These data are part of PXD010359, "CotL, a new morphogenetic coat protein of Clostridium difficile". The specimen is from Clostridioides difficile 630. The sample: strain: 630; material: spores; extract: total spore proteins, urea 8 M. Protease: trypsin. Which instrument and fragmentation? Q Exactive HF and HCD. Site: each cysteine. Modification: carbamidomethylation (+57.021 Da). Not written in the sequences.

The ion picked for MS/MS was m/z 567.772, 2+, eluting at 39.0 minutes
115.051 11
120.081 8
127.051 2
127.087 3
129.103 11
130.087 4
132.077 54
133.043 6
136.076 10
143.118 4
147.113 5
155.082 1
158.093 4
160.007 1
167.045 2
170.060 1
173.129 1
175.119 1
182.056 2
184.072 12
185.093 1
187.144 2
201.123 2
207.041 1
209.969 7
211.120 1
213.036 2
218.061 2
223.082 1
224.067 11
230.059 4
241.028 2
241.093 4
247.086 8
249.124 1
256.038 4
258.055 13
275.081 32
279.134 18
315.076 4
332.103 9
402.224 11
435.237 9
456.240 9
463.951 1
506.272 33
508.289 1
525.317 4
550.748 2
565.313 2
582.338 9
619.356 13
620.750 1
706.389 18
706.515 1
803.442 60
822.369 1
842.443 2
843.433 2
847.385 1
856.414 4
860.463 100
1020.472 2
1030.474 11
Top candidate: NCGPSLARPY [0.99]
Modified residues: only the fixed ones | Elemental formula: C48H75N15O15S | Matched intensity: 64% | Cleavages seen: 7 of 9 | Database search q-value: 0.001 | Organism: Clostridioides difficile | Peptide ends: one end was not made by the enzyme | Stretches of unproven order: N1-C2, P9-Y10
Interpreted peaks:
279.134,y2
435.237,y3
506.272,y4
619.356,y5
706.389,y6
803.442,y7
402.224,y7(2+)
860.463,y8
275.081,b2
332.103,b3
856.414,b8
843.433,y8-NH3
258.055,b2-NH3
315.076,b3-NH3
247.086,a2
127.087,int(GP-CO)
155.082,int(GP)
173.129,int(SL-CO)
185.093,int(PS)
201.123,int(SL)
218.061,int(CG)
525.317,int(PSLAR)
133.043,immonium C(cam)
136.076,immonium Y